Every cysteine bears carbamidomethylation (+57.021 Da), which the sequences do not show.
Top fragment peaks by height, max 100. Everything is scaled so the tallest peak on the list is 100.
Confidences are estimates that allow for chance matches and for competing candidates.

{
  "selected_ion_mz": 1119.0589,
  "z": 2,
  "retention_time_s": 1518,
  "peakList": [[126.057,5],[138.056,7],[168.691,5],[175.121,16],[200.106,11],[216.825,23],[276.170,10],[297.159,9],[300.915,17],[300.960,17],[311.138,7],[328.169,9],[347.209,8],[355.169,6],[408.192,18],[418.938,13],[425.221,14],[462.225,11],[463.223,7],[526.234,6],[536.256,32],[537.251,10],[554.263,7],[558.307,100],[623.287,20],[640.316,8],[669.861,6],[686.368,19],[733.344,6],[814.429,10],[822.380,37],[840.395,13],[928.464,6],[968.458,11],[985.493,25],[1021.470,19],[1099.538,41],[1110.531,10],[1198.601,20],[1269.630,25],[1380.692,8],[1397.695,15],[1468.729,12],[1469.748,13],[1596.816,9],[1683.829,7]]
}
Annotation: y1 = 175.121 | y2 = 276.170 | y3 = 347.209 | y5 = 558.307 | y6 = 686.368 | y7 = 814.429 | y8 = 928.464 | y9 = 985.493 | y10 = 1099.538 | y11 = 1198.601 | y12 = 1269.630 | y13 = 1397.695 | y14 = 1468.729 | y15 = 1596.816 | y16 = 1683.829 | b5 = 554.263 | b8 = 840.395 | b9 = 968.458 | y13-NH3 = 1380.692 | b4-H2O = 408.192 | b5-H2O = 536.256 | b6-H2O = 623.287 | b8-H2O = 822.380 | b10-H2O = 1021.470 | prec-NH3++ = 1110.531 | internal AQ = 200.106 | internal PAQ = 297.159 | internal AQQ = 328.169 | internal PAQQ = 425.221 | internal PAQQSQ = 640.316
Top hit: EPAQQSQAQAVNGNQQPNATR (0.90)
PTMs: none; Chemical formula: C89H145N33O35; Theoretical neutral mass: 2236.0581 Da; Error: +20.2 ppm; Protein match: Cell division protein SepF (sepF, A0A1D2LWH4); Stretches of unproven order: E1-Q5, P17-N18

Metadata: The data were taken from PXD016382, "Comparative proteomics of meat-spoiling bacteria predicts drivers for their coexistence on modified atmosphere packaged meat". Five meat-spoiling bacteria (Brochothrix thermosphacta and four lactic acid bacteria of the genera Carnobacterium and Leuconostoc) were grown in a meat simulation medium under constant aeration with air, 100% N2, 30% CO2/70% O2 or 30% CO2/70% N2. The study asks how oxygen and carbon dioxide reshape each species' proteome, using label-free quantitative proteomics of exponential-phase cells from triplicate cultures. Recorded for this sample: material: bacterial cells; medium: meat simulation medium; time: exponential growth phase. The sample was digested using trypsin. MS instrument: Q Exactive HF-X | fragmentation: HCD.